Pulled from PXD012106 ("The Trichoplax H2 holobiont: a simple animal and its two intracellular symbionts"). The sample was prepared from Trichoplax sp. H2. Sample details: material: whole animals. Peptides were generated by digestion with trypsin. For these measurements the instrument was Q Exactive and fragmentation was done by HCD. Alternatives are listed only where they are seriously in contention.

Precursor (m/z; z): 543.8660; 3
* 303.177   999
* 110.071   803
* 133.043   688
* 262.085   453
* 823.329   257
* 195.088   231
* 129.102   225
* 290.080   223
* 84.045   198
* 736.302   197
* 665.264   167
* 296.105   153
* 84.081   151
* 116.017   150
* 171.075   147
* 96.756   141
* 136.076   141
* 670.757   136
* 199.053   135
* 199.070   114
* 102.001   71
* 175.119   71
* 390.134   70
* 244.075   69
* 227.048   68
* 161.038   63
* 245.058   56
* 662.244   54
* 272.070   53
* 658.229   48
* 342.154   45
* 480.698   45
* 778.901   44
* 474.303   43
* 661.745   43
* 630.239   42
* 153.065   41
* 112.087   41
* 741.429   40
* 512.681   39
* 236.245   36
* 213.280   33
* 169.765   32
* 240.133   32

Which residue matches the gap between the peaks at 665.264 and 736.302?
The step is 71.038; alanine (A) has residue mass 71.037 and matches it.

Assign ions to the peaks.
84.045 imm. E-18; 110.071 imm. H; 112.087 imm. R-17; 133.043 a1; 136.076 imm. Y; 175.119 y1; 195.088 internal GH; 262.085 a2; 272.070 b2-18; 290.080 b2; 303.177 y2; 480.698 y8^2; 661.745 y11-18^2; 662.244 y11-17^2; 665.264 y5; 670.757 y11^2; 736.302 y6; 823.329 y7

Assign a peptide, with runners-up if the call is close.
C(cam)EC(cam)YGHSASC(cam)DQR [99%]

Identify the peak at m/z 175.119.
The peak at m/z 175.119 is y1: the last residue (R), charge 1+.

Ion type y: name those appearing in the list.
y1, y2, y5, y6, y7, y8 and y11.

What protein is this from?
Uncharacterized protein (TRIADDRAFT_24524, B3RUG1, Trichoplax adhaerens), residues 841 to 853.

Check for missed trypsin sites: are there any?
Missed sites: 0.